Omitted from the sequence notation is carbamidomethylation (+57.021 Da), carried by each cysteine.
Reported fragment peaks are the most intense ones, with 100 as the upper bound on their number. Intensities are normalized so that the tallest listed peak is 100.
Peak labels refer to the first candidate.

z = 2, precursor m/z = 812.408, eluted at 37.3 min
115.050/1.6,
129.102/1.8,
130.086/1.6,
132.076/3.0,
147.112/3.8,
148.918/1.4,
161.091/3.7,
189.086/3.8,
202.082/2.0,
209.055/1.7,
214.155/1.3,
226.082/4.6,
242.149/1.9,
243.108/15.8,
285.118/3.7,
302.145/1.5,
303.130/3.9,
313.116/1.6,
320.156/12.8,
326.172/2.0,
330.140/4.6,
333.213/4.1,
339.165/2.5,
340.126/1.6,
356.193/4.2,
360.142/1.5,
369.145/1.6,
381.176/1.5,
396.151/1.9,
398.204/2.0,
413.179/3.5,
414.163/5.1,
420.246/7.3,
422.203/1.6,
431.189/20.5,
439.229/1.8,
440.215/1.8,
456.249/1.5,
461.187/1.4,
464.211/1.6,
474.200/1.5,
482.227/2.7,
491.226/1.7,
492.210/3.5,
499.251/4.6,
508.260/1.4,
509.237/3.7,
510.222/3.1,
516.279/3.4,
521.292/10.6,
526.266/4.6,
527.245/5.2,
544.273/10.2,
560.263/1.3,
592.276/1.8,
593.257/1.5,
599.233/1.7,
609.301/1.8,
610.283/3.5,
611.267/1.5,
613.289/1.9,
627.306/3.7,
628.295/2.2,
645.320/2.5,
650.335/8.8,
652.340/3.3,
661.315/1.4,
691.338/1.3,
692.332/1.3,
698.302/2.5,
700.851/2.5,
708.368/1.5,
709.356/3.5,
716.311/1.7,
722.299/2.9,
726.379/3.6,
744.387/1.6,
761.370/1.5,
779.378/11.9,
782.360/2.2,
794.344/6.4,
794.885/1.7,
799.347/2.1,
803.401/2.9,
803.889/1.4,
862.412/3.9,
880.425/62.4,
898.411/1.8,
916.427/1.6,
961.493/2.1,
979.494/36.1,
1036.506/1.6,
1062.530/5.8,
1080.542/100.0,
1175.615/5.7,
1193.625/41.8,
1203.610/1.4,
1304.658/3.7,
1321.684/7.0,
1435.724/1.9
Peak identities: y1 at 147.112; y3 at 333.213; y4 at 420.246; y5 at 521.292; y6 at 650.335; y7 at 779.378; y8 at 880.425; y9 at 979.494; y10 at 1080.542; y11 at 1193.625; y12 at 1321.684; y13 at 1435.724; b2 at 189.086; b3 at 303.130; b4 at 431.189; b5 at 544.273; b6 at 645.320; b7 at 744.387; y1-H2O at 129.102; y1-NH3 at 130.086; y7-H2O at 761.370; y8-H2O at 862.412; y10-H2O at 1062.530; y11-H2O at 1175.615; y12-NH3 at 1304.658; y12-H2O++ at 652.340; y13-H2O++ at 709.356; b3-H2O at 285.118; b4-H2O at 413.179; b4-NH3 at 414.163; b5-H2O at 526.266; b5-NH3 at 527.245; b6-H2O at 627.306; b6-NH3 at 628.295; b7-H2O at 726.379; a2 at 161.091; a5 at 516.279; precursor-H2O++ at 803.401; precursor-NH3++ at 803.889; int. SN at 202.082; int. QL-CO at 214.155; int. QL at 242.149; int. NQ at 243.108; int. SNQ at 330.140; int. NQL at 356.193; int. TEE at 360.142; int. TEET at 461.187
What it could be:
1. TSNQLTVTEETSSVK, probability 99%
Modifications: none; Elemental formula: C66H114N18O29; Calculated monoisotopic mass: 1622.7999 Da; Share of listed intensity explained: 78%; Order not fixed by the main ion series: T1-S2, S13-V14

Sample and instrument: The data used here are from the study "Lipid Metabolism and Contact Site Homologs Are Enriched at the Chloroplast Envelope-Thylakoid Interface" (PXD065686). The sample was prepared from Lathyrus oleraceus. Sample details: material: chloroplast membrane fraction; extract: sucrose gradient membrane fraction, in-gel tryptic digest. Protein digestion was performed with trypsin. Acquisition was done on Orbitrap Eclipse.